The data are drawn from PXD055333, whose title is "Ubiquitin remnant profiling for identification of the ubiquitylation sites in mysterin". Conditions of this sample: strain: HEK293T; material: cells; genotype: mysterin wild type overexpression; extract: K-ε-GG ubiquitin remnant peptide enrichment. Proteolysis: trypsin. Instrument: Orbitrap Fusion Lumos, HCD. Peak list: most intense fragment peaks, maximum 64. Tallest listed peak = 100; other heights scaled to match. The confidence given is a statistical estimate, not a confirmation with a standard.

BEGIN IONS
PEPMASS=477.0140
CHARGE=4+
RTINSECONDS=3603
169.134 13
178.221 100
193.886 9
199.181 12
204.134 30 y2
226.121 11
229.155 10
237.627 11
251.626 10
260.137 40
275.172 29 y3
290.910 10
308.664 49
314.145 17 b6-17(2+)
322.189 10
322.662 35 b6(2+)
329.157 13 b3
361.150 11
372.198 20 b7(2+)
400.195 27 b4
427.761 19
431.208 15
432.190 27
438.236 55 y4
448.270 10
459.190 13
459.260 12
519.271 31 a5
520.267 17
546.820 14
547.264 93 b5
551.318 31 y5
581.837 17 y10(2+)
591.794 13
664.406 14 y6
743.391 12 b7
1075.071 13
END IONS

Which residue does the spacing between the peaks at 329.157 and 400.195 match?
It works out to 71.038, which fits alanine (A) (residue mass 71.037).

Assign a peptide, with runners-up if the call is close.
GRDAFPVAGQK(gg)LIYAGK (secure)